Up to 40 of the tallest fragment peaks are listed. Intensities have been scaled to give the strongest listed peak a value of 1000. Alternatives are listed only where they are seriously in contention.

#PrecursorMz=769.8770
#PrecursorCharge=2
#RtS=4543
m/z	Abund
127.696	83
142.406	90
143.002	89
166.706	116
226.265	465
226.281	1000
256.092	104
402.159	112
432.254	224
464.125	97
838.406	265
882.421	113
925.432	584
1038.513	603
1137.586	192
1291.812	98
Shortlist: {"DGTQVLSGSFDGTVR": "fairly confident, 90%"}
Modifications: none
Molecular formula: C64H103N19O25
Calculated monoisotopic mass: 1537.7372 Da
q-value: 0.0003
Organism: Chlamydomonas reinhardtii
Measured neutral mass: 1537.739 Da
Residues the ladder does not order: D1-Q4, G8-D11, G12-R15
Explained peaks:
- 1038.51: y10
- 925.43: y9
- 838.41: y8
- 432.25: y4
- 1137.59: y11
- 402.16: b4
- 256.09: b3-H2O

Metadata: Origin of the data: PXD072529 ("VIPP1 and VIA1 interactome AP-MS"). Species listed for the study: Synechocystis sp. PCC 6803 and Chlamydomonas reinhardtii. Sample details: extract: co-immunoprecipitation eluate, in-gel trypsin digest. Enzyme: trypsin. Dissociation method: HCD.